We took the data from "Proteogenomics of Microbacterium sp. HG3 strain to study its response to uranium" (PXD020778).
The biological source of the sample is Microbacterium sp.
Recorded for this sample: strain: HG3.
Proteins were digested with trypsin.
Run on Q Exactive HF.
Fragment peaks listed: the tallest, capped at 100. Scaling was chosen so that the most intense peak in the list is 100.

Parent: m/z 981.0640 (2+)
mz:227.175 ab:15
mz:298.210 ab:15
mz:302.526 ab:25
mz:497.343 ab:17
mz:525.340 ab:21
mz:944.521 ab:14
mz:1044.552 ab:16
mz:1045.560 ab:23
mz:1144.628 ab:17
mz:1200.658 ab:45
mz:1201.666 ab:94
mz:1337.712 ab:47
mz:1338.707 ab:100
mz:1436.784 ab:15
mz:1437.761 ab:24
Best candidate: LLAAGVVHGVTTNPTILER
Reliability: probable
Mods: none; Formula: C87H149N25O26; Share of listed intensity explained: 36%; Backbone bonds with an ion: 5 of 18; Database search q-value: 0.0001; Precursor neutral mass: 1960.113 Da
Peak assignments: y11 at 1200.66, y12 +H at 1337.71, y13 +V at 1436.78, b2 +LL at 227.18, b3 +A at 298.21, b6 +AGV at 525.34, a6 at 497.34